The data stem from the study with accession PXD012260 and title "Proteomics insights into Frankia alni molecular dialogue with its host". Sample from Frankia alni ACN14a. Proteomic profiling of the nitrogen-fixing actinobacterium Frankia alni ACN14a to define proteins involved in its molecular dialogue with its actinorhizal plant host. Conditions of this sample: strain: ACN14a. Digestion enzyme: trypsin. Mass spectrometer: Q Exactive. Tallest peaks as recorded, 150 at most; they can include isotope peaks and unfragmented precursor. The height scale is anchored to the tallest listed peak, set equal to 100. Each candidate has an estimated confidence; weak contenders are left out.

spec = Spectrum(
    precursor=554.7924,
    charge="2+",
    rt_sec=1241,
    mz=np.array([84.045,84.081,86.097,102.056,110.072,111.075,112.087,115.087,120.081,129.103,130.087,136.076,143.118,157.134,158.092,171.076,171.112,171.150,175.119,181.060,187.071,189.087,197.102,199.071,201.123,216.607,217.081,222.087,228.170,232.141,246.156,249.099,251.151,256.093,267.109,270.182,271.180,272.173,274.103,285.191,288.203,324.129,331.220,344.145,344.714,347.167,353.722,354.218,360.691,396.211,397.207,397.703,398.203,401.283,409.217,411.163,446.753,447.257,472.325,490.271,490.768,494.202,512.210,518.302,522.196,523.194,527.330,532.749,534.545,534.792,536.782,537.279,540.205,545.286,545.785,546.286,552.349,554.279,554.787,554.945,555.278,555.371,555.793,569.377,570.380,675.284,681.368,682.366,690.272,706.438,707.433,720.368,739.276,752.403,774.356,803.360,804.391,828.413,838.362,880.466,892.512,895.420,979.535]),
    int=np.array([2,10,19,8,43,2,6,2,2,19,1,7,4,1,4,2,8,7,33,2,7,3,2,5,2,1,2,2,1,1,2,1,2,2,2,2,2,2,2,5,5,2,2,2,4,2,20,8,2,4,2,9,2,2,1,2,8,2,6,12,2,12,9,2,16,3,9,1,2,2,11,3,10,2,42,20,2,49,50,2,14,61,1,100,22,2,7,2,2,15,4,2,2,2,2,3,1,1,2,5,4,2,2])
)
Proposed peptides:
1. ESGEHPALLR | near certain
Modified residues: none
Calculated mass: 1107.5673 Da
Intensity explained: 60%
Cleavages seen: 9 of 9
Protein: Pyrroline-5-carboxylate reductase (proC, Q0RS26)
Residues: 208-217
Taxon: Frankia alni
Measured neutral mass: 1107.570 Da
Stretches of unproven order: none
Annotated peaks: 84.05 imm(E-H2O), 86.10 imm(L/I), 102.06 a1+, 110.07 imm(H), 111.08 imm(H) isotope, 112.09 imm(R-NH3), 158.09 y1-NH3+, 175.12 y1+, 187.07 internal-GE, 189.09 a2+, 199.07 b2-H2O+, 217.08 b2+, 249.10 internal-EH-H2O, 256.09 b3-H2O+, 267.11 internal-EH, 271.18 y2-NH3+, 274.10 b3+, 285.19 y5++, 288.20 y2+, 324.13 internal-GEH, 353.72 y6++, 401.28 y3+, 411.16 internal-SGEH, 446.75 y8++, 447.26 y8++ isotope, 472.33 y4+, 490.27 y9++, 490.77 y9++ isotope, 512.21 a5+, 522.20 b5-H2O+, 523.19 b5-H2O+ isotope, 540.21 b5+, 545.79 precursor-H2O++, 546.29 precursor-H2O++ isotope, 552.35 y5-NH3+, 554.79 precursor++, 569.38 y5+, 570.38 y5+ isotope, 706.44 y6+, 803.36 b8-H2O+, 979.54 y9+